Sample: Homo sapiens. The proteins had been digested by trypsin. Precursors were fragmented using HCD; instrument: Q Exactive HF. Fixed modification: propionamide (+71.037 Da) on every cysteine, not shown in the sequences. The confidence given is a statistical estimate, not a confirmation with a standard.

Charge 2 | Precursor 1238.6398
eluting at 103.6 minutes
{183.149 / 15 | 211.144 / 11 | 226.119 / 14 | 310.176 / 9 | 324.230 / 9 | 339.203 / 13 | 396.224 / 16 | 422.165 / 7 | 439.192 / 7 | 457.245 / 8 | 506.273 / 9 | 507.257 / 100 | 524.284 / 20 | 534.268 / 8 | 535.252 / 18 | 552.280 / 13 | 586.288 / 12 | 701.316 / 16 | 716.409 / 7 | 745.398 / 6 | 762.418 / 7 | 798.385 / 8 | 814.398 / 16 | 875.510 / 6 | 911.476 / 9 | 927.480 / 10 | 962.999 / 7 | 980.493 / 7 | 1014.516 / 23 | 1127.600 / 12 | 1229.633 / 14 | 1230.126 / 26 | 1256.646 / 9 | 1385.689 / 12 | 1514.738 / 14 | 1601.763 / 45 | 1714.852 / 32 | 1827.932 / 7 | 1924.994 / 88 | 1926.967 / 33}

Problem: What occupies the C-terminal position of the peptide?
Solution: K (lysine).

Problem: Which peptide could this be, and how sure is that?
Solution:
1. [Gln->pyro-Glu]-QGLNGVPILSEEELSLLDEFYK (0.99)

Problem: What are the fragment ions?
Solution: 183.149 [int PI-CO], 211.144 [int PI], 310.176 [y2], 324.230 [int PIL], 457.245 [y3], 524.284 [a6], 534.268 [b6-H2O], 535.252 [b6-NH3], 552.280 [b6], 586.288 [y4], 701.316 [y5], 762.418 [b8], 814.398 [y6], 875.510 [b9], 927.480 [y7], 962.999 [y16^2+], 1014.516 [y8], 1127.600 [y9], 1229.633 [prec-H2O^2+], 1230.126 [prec-NH3^2+], 1256.646 [y10], 1385.689 [y11], 1514.738 [y12], 1601.763 [y13], 1714.852 [y14], 1827.932 [y15], 1924.994 [y16]

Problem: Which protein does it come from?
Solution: Caprin-1 (CAPRIN1, Q14444), residues 170 to 191.